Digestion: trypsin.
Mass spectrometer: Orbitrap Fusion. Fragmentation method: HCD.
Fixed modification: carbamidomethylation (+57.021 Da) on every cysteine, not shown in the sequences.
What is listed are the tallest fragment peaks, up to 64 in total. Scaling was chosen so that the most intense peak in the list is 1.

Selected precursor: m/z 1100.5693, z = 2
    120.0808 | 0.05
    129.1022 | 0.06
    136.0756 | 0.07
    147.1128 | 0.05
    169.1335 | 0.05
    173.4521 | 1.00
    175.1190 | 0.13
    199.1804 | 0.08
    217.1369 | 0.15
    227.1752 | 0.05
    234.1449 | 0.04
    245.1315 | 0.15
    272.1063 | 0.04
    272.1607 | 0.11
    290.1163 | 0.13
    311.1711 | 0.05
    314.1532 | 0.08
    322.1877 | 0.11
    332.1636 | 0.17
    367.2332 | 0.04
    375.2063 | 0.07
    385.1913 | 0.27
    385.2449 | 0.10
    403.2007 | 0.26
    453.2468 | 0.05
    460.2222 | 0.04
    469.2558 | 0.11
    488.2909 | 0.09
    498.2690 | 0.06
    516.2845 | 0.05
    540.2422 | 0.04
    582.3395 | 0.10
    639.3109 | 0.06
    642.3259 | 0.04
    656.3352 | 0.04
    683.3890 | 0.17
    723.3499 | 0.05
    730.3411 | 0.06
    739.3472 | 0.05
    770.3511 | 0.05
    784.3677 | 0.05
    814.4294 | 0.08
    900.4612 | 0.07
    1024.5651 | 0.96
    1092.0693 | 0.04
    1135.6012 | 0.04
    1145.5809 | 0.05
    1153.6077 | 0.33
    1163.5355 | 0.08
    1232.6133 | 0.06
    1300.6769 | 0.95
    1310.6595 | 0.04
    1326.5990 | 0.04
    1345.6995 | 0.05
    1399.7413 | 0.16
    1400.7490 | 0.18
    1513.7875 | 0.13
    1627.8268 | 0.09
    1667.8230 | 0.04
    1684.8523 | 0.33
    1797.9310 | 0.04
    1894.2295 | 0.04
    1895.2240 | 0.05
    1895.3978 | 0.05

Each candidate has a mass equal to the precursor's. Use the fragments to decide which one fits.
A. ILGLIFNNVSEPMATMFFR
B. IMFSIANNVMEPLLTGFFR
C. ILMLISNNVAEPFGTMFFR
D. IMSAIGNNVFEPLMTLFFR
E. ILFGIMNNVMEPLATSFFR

Select D (IMSAIGNNVFEPLMTLFFR). Ion matches (b and y): 4 for A, 4 for B, 4 for C, 19 for D and 4 for E.

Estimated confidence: 0.99
Matched peaks: y1 at 175.1190, y2 at 322.1877, y3 at 469.2558, y4 at 582.3395, y5 at 683.3890, y6 at 814.4294, y8 at 1024.5651, y9 at 1153.6077, y10 at 1300.6769, y11 at 1399.7413, y12 at 1513.7875, y13 at 1627.8268, y14 at 1684.8523, y15 at 1797.9310, b2 at 245.1315, b3 at 332.1636, b4 at 403.2007, b5 at 516.2845, b9 at 900.4612, y9-H2O at 1135.6012, y10-NH3++ at 642.3259, y14-NH3 at 1667.8230, b3-H2O at 314.1532, b4-H2O at 385.1913, b8-NH3 at 784.3677, a2 at 217.1369, a4 at 375.2063, a5 at 488.2909, internal MSA-H2O at 272.1063, internal SAI at 272.1607, internal MSA at 290.1163, Imm-F at 120.0808, y11 iso1 at 1400.7490